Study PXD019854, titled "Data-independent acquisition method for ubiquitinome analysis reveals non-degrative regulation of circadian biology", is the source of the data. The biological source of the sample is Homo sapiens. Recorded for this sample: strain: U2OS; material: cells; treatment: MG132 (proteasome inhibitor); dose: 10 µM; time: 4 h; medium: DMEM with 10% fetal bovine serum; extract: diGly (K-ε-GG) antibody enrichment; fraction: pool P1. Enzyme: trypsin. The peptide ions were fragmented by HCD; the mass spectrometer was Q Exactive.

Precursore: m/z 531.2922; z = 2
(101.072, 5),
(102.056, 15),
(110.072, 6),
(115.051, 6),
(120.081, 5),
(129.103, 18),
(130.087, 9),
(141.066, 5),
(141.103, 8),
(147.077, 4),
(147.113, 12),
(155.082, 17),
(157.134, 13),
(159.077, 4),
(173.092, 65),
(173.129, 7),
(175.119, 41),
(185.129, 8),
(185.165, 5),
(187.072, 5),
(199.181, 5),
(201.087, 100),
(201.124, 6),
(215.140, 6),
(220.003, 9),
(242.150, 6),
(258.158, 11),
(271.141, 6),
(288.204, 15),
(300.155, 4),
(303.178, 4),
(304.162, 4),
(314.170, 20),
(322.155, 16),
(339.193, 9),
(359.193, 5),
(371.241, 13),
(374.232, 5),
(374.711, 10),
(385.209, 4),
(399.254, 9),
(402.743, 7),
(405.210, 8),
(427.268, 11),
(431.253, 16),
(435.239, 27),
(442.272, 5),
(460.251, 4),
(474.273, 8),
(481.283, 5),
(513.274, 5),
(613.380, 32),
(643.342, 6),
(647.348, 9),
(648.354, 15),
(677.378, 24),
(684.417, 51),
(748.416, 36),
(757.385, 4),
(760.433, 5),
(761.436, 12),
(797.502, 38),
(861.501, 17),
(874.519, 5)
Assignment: AELAK[GG]IM[Oxidation]R
Estimated confidence: 99%
Lower-ranked matches: none found
PTMs: a diglycine remnant of ubiquitin on K5 and oxidation on M7 | Elemental formula: C44H80N14O14S | Cleavages seen: 6 of 7 | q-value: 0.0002
Fragment ions: 102.056 [immonium E] | 157.134 [int. LA-28] | 173.092 [a2] | 175.119 [y1] | 185.129 [int. LA] | 201.087 [b2] | 258.158 [y2-64] | 314.170 [b3] | 322.155 [y2] | 339.193 [y4^2+] | 371.241 [y3-64] | 374.711 [y5^2+] | 385.209 [b4] | 399.254 [y6-64^2+] | 427.268 [int. LAK[GG]] | 431.253 [y6^2+] | 435.239 [y3] | 613.380 [y4-64] | 677.378 [y4] | 684.417 [y5-64] | 748.416 [y5] | 797.502 [y6-64] | 861.501 [y6]